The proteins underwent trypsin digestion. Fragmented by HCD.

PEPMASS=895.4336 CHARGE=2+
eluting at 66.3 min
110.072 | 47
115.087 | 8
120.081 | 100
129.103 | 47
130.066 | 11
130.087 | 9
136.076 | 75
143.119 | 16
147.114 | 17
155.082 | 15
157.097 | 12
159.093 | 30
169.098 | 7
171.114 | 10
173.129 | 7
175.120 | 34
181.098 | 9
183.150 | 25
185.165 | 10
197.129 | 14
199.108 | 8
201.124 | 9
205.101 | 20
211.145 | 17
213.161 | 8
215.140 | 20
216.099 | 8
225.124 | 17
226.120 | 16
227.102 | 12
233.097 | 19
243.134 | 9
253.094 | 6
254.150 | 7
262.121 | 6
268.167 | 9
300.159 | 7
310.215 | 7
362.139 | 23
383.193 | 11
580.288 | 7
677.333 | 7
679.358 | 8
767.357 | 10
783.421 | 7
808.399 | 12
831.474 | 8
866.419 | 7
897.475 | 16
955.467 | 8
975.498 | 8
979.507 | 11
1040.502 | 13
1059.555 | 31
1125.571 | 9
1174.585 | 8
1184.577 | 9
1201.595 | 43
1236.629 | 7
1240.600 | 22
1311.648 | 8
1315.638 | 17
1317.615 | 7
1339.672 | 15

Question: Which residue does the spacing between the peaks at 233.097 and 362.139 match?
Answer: Delta = 129.042; match: glutamate (E) (residue mass 129.043).

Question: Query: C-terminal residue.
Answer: Residue: arginine (R).

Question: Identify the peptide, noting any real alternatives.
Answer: TMEINPENAIMEELR
Confidence: highly likely, 90%
Also possible: -

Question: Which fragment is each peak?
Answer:
1201.595,y10
175.120,y1
362.139,b3
205.101,a2
233.097,b2
1315.638,y11
1184.577,y10-NH3
975.498,y8
677.333,y5
Further peaks fit a co-eluting peptide: AVGSHQVEFTQFYPQAGWVEHDPMEIVESVR [z=4] - b2 171.114, b6 580.288, b7 679.358, b8 808.399, b9 955.467, y9 1059.555, y10 1174.585, y11 1311.648